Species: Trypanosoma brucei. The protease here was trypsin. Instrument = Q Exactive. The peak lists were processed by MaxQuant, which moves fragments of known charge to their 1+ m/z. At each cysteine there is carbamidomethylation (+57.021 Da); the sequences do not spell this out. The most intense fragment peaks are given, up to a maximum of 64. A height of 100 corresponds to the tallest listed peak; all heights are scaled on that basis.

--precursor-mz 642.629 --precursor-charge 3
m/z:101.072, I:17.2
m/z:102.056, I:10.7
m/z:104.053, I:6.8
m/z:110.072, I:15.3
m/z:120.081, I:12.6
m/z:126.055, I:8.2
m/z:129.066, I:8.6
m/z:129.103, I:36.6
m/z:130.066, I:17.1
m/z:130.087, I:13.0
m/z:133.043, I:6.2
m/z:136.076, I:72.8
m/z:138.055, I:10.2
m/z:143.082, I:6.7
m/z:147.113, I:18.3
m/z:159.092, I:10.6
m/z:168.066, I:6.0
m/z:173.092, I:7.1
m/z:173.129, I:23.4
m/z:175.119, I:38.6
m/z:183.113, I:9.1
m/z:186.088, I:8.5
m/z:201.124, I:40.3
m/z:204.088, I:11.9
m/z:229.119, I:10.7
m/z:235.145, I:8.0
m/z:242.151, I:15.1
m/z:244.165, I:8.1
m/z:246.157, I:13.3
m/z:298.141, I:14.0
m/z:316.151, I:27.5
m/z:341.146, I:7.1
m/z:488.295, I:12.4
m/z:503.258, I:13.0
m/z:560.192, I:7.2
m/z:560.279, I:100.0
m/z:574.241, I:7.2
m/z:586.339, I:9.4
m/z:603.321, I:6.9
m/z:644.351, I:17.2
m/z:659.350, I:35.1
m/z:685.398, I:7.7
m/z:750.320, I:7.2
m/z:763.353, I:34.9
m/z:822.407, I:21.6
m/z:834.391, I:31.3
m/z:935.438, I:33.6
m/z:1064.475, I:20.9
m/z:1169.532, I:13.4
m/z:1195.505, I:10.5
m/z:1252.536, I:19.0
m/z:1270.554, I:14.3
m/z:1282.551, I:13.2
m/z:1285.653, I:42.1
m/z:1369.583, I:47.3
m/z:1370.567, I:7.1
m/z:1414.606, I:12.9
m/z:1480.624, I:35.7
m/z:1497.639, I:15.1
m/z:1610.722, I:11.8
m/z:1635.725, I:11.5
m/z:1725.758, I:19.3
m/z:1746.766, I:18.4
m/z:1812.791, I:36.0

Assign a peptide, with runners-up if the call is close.
ISDLQSSMETACDANKR [very strong]

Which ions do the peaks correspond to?
101.072 -> imm(Q), 102.056 -> imm(E), 104.053 -> imm(M), 133.043 -> imm(C(cam)), 173.092 -> internal-TA, 173.129 -> a2, 175.119 -> y1, 183.113 -> b2-H2O, 186.088 -> internal-AN, 201.124 -> b2, 229.119 -> internal-DL, 242.151 -> internal-LQ, 298.141 -> b3-H2O, 316.151 -> b3, 488.295 -> y4, 603.321 -> y5, 763.353 -> y6, 834.391 -> y7, 935.438 -> y8, 1064.475 -> y9, 1282.551 -> y11, 1369.583 -> y12, 1480.624 -> y13-NH3, 1497.639 -> y13, 1610.722 -> y14, 1725.758 -> y15, 1812.791 -> y16